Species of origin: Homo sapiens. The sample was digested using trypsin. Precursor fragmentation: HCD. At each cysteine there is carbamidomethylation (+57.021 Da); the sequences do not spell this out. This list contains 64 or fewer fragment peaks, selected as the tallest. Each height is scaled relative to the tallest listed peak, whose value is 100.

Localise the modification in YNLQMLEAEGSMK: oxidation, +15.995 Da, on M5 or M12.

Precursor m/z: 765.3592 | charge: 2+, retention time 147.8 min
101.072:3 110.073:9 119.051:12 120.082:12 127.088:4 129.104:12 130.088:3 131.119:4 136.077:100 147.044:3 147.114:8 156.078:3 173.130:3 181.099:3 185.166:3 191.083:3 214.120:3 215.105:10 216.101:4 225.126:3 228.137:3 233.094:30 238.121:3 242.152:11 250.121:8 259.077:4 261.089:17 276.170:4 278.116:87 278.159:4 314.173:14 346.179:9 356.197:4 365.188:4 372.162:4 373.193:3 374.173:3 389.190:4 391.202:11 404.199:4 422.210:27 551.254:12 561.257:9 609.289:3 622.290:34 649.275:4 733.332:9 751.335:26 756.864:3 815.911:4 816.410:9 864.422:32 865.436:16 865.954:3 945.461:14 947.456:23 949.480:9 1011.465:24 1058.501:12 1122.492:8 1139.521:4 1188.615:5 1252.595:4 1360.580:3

Placement on M5 fits y4 at 422.210, y6 at 622.290 and y8 at 864.422; placement on M12 does not. The site is M5, and the peptide is written YNLQM(+15.99)LEAEGSMK.

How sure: secure
Annotated peaks:
immonium Y	136.077
b2	278.116
y6	622.290
y8	864.422
y4	422.210
y7	751.335
y9	1011.465
y9-CH4SO	947.456
b2-NH3	261.089
int(LEA)	314.173
y1-H2O	129.104
y5	551.254
b3	391.202
int(LQ)	242.152
y10-H2O 2+	561.257
y7-H2O	733.332
y1	147.114
y10-NH3	1122.492
a2	250.121
y11	1252.595
int(LQM(+15.99))	389.190
y10	1139.521
y2	278.159
y3	365.188
b5-NH3	649.275
y4-H2O	404.199
int(NLQ)	356.197
b3-NH3	374.173
b3-H2O	373.193
y1-NH3	130.088
immonium Q	101.072
int(NL)	228.137